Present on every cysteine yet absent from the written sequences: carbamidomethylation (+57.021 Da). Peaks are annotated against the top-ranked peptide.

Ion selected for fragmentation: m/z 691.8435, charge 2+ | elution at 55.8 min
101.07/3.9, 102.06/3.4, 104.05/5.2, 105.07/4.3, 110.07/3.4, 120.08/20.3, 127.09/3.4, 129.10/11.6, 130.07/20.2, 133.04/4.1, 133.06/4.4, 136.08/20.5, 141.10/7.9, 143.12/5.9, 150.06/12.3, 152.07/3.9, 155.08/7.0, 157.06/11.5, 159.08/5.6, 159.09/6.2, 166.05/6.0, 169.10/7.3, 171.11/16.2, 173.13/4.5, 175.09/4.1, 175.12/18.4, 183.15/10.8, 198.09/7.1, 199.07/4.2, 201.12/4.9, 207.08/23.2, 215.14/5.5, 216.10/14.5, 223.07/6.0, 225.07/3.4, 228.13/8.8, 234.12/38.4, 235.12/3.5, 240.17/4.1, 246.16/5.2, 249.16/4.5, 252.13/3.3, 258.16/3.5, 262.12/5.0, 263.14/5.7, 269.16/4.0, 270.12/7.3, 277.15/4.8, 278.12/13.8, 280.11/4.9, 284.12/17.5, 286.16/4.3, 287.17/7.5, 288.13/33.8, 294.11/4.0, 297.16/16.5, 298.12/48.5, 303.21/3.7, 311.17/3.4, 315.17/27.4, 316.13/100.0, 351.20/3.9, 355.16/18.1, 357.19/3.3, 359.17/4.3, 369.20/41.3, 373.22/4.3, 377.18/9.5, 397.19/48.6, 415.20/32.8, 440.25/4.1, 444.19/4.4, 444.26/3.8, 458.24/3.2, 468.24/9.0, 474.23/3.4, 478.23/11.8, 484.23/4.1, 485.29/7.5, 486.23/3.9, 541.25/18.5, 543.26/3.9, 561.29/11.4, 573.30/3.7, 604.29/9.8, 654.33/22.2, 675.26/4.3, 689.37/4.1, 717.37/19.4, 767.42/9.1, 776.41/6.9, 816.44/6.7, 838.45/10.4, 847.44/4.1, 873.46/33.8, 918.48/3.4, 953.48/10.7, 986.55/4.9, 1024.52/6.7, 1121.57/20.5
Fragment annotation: 110.07 (imm H) | 120.08 (imm F) | 175.12 (y1+) | 234.12 (a2+) | 262.12 (b2+) | 284.12 (int(PAD)) | 355.16 (int(PADA)) | 359.17 (b3+) | 369.20 (y3+) | 468.24 (y9-H2O++) | 484.23 (y4+) | 541.25 (y5+) | 561.29 (y11++) | 654.33 (y6+) | 767.42 (y7+) | 838.45 (y8+) | 953.48 (y9+) | 1024.52 (y10+) | 1121.57 (y11+)
Peptide: NFPADAILGDGHR
Conf.: 99%
Molecular formula: C60H91N19O19
Monoisotopic mass: 1381.6739 Da
Error: -1.0 ppm
Matched intensity: 26%
Bond coverage: 10 of 12
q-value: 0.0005
From protein: Subtilisin-like protease SBT1.6 (SBT1.6, O49607)
Neutral mass: 1381.672 Da
Order not fixed by the main ion series: N1-F2, G11-H12

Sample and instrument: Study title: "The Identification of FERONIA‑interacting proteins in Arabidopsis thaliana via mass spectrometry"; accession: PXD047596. Sample organism: Arabidopsis thaliana. Digestion protease: trypsin. The fragmentation method was HCD, and the measurements were made on Q Exactive HF-X.